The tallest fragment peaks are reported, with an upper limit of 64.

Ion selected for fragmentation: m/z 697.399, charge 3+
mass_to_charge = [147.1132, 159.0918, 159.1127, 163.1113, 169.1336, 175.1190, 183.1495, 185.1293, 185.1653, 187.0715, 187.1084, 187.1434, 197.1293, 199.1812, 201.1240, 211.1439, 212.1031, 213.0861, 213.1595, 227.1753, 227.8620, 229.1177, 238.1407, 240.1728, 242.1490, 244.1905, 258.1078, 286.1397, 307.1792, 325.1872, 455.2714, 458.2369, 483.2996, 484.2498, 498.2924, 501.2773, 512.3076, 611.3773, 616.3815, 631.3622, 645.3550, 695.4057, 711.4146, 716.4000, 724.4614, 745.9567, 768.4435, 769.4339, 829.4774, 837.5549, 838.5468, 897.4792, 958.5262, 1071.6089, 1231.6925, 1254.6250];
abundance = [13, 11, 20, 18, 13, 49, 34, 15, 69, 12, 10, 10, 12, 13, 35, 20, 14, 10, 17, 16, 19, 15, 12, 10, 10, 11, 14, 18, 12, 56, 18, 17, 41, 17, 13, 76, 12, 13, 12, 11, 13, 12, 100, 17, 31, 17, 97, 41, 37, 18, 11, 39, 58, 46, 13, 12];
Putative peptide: LVEGVILLVDAAEGPLPQTR
Probability: 99%
Mods: none; Elemental formula: C94H160N24O29; Calculated monoisotopic mass: 2089.1783 Da; Intensity explained: 40%; Cleavages seen: 9 of 19; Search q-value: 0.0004; Order taken from the database: L1-V2, E3-V5, L8-A12, P15-L16, P17-T19
Assignments:
175.1190 → y1
185.1653 → a2
213.1595 → b2
258.1078 → int. DAA
286.1397 → int. VEG
484.2498 → y4-NH3
498.2924 → b5
501.2773 → y4
611.3773 → b6
711.4146 → y6
724.4614 → b7
768.4435 → y7
897.4792 → y8

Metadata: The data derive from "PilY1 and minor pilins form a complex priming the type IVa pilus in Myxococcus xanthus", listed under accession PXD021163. Taxon: Myxococcus xanthus DK 1622. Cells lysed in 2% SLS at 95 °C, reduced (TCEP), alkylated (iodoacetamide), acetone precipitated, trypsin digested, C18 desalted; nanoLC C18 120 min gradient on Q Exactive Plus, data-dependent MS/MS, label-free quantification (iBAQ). Sample details: strain: DK1622 derivative. The protein sample was treated with trypsin for digestion.